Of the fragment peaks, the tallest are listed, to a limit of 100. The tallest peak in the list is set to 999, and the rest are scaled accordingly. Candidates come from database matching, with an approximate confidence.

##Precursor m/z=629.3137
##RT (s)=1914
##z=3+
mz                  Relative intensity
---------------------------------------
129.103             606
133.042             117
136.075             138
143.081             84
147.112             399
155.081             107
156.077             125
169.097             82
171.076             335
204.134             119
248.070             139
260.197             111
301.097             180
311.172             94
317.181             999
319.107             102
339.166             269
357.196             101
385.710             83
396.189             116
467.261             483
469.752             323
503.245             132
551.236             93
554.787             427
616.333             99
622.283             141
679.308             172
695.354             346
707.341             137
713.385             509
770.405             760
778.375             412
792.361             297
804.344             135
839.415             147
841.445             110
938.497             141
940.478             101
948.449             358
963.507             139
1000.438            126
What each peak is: y1 +K (147.11), y2 +G (204.13), y3 +P(ox) (317.18), y5 +GE (503.25), y6 +L (616.33), y7 +P (713.39), y7^2 (357.20), y8 +G (770.41), y8^2 (385.71), y9 +A (841.45), y10 +P (938.50), y10^2 (469.75), y12^2 +P(ox)G (554.79), b8 (707.34), b9 +A (778.38), b11 +P(ox)G (948.45), a2 (129.10), internal-GP(ox)-28 (143.08), internal-GP (155.08), internal-PA (169.10), internal-GP(ox) (171.08), internal-PP(ox)GA (339.17), internal-P(ox)GPAG (396.19)
Match: VGP(ox)P(ox)GPP(ox)GAP(ox)GPAGPLGEP(ox)GK [less likely] / VGPP(ox)GP(ox)P(ox)GAP(ox)GPAGPLGEP(ox)GK [less likely]
The fragments leave the site open.

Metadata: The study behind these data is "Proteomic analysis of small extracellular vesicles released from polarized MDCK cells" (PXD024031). Organism: Canis lupus familiaris. Experimental condition: strain: MDCK; material: small extracellular vesicles (100,000 g pellet) from conditioned medium; medium: culture medium without fetal bovine serum. The protein sample was treated with trypsin for digestion. The peptides were measured on Q Exactive.